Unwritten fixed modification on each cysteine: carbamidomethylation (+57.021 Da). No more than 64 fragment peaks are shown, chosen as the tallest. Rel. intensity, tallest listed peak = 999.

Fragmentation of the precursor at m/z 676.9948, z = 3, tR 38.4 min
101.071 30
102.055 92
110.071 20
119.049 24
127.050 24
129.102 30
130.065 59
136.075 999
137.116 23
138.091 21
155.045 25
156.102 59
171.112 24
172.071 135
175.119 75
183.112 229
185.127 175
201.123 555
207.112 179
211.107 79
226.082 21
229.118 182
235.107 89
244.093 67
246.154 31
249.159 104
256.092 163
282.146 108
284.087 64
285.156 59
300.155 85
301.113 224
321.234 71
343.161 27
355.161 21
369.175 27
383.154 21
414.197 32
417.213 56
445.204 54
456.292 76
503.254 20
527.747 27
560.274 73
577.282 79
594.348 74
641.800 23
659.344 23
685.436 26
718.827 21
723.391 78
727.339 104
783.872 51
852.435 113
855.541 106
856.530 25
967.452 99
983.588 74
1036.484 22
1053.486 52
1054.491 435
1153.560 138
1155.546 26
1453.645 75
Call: EVAYLGNEVSDEECLK[Label:13C(6)15N(2)]R[Label:13C(6)15N(4)] [99%]
Modified residues: a heavy SILAC label on K16 and a heavy SILAC label on R17; Calculated monoisotopic mass: 2027.9589 Da; Precursor mass error: +1.8 ppm; Intensity explained: 74%; Precursor neutral mass: 2027.963 Da; Order not fixed by the main ion series: E1-V2, G6-N7, C14-L15
Assigned peaks: 136.075 [immonium Y], 201.123 [a2], 1054.491 [y8], 301.113 [internal GNE], 229.118 [b2], 207.112 [internal AY-CO], 185.127 [y1], 1153.560 [y9], 172.071 [internal GN], 852.435 [y6], 282.146 [b3-H2O], 727.339 [y12++], 967.452 [y7], 102.055 [a1], 235.107 [internal AY], 300.155 [b3], 577.282 [y9++], 211.107 [b2-H2O], 723.391 [y5], 1453.645 [y12], 594.348 [y4], 321.234 [y2], 244.093 [internal NE], 285.156 [internal LGN], 445.204 [b4-H2O], 783.872 [y13++], 414.197 [internal LGNE], 527.747 [y8++], 343.161 [internal NEV], 171.112 [internal VA], 641.800 [y10++], 1036.484 [y8-H2O], 226.082 [internal NE-H2O], 718.827 [y12-NH3++]

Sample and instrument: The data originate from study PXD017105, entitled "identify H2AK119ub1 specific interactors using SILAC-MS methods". The sample derives from Homo sapiens. The study seeks nuclear proteins that bind specifically to nucleosomes carrying H2A lysine 119 monoubiquitination. Immobilised unmodified H2A or H2AK119ub1 mononucleosomes were incubated with SILAC light or heavy 293T nuclear extracts, and the pull-downs were combined and analysed in forward and label-swapped reverse experiments, each in duplicate. Recorded for this sample: strain: HEK293T; material: nuclear extract pull-down; extract: mononucleosome pull-down, in-gel digest; bait: H2AK119ub1 mononucleosome and unmodified H2A mononucleosome mixed. Enzyme: trypsin. The fragmentation method was HCD, and the measurements were made on Q Exactive.